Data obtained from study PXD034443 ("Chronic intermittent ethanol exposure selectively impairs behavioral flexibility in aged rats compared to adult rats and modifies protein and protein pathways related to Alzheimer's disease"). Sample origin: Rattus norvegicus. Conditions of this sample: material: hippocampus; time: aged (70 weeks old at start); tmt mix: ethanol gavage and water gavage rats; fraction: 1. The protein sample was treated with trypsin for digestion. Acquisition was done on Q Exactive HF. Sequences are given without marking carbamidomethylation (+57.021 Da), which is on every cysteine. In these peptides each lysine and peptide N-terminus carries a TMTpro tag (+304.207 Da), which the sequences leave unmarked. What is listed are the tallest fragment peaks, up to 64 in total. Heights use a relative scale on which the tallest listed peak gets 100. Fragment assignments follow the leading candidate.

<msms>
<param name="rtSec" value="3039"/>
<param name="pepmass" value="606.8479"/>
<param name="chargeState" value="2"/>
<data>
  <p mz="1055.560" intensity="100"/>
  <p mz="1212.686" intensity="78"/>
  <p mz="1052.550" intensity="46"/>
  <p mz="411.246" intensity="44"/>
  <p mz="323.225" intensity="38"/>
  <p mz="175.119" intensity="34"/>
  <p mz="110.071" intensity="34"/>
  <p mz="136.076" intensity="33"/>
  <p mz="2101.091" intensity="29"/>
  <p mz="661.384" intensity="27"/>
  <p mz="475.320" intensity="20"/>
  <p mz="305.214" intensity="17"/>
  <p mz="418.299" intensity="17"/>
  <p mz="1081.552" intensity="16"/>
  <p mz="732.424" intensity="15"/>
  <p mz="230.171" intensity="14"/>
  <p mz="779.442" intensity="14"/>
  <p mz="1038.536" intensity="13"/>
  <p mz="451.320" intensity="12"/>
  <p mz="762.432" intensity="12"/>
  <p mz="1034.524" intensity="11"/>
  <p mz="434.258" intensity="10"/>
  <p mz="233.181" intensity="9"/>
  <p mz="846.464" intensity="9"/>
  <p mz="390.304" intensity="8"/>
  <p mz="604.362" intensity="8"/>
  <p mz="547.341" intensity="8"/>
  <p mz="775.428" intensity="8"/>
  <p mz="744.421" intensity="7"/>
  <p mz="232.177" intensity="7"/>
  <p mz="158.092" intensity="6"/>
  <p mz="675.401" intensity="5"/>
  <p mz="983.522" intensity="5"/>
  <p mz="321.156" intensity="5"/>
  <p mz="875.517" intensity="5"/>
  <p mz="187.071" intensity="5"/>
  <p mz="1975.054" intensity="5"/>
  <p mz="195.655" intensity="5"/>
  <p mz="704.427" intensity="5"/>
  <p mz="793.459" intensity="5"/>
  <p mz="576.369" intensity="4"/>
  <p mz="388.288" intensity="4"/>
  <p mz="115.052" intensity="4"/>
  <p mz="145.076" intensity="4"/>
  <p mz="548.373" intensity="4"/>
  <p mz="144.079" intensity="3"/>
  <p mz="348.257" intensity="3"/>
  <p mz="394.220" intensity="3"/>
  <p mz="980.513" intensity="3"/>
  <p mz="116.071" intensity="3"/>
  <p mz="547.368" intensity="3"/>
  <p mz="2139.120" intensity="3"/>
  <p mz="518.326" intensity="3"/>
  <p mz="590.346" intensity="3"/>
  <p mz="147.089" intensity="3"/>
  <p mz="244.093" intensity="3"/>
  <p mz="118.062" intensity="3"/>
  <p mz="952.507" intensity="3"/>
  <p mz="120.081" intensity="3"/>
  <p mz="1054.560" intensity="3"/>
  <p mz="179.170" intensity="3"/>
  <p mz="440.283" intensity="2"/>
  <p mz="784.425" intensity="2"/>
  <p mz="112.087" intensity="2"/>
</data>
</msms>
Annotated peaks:
175.119  y(1)
779.442  y(6)
434.258  b(1)
547.341  b(2)
675.401  b(3)
762.432  b(4)
875.517  b(5)
158.092  y(1)-17
321.156  y(2)-17
744.421  b(4)-18
1212.686  parent
112.087  imm R-17
136.076  imm Y
305.214  cleaved tag
Possible sequences:
  ELQSLYR	0.65
  EGITGLYR	0.30